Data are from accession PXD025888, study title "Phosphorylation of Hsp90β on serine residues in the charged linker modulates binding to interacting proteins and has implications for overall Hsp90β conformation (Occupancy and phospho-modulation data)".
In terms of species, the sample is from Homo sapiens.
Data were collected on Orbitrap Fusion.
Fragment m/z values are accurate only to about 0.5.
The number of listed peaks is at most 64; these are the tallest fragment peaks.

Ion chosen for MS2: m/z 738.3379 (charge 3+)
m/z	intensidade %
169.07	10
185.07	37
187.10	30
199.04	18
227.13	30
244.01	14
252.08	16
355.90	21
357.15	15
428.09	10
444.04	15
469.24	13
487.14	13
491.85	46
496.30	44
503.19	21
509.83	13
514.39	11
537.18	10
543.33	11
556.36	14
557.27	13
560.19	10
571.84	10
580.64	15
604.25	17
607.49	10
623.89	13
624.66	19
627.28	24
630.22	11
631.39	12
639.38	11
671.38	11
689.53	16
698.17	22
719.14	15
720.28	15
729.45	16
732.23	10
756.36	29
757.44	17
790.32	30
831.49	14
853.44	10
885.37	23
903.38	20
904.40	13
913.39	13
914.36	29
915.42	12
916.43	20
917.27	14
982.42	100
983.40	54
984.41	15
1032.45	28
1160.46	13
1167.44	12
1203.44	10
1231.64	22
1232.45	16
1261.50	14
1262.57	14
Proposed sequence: no peptide assigned
Measured neutral mass: 2211.992 Da